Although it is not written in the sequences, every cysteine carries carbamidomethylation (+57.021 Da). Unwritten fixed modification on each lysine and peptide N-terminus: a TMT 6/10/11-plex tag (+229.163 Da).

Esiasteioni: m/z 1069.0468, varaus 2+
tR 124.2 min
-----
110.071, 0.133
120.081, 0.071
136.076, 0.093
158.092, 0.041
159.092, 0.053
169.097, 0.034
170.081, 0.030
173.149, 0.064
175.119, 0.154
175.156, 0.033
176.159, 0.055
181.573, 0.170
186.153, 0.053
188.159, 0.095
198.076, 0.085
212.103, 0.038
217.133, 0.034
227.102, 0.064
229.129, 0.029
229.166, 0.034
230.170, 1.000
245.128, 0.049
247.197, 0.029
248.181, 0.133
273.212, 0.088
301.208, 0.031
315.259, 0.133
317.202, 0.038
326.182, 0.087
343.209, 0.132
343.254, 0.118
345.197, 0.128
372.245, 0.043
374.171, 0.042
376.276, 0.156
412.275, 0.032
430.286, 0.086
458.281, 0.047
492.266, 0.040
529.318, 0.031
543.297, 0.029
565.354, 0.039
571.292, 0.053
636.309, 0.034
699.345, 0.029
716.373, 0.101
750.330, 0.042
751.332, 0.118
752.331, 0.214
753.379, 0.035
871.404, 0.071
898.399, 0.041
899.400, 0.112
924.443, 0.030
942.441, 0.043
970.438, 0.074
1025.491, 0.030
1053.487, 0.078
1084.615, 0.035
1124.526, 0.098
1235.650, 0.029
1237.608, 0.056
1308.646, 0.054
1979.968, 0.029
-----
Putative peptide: LSYCGGGEALAIPFEPAR
How sure: 99%
Other possibilities: nothing close
Error: -4.0 ppm
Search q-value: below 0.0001
From protein: UPF0598 protein C8orf82 homolog (Q8VE95)
Protein positions: 129-146
Taxon: Mus musculus
Peak labels: 120.081 [imm. F], 136.076 [imm. Y], 158.092 [y1-NH3], 175.119 [y1], 229.129 [y2-NH3], 230.170 [cleaved tag], 315.259 [a1], 326.182 [y3-NH3], 343.209 [y3], 343.254 [b1], 374.171 [int PFE], 412.275 [b2-H2O], 430.286 [b2], 565.354 [a3], 699.345 [y6-NH3], 716.373 [y6], 753.379 [b4], 924.443 [b7], 1025.491 [a8], 1053.487 [b8], 1084.615 [y10], 1124.526 [b9], 1237.608 [b10], 1308.646 [b11]

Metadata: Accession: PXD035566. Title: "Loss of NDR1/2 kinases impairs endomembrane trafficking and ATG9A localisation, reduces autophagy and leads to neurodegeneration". The origin of the sample is Mus musculus. Conditions of this sample: strain: C57BL/6J background; material: hippocampus; time: postnatal day 20; extract: total proteome (phospho-enrichment flow-through), high-pH reversed-phase fraction; tmt mix: 5 control and 5 Ndr1/2 double knockout hippocampi; fraction: high-pH fraction 4. The proteins had been digested by trypsin. These are HCD spectra acquired on Orbitrap Eclipse.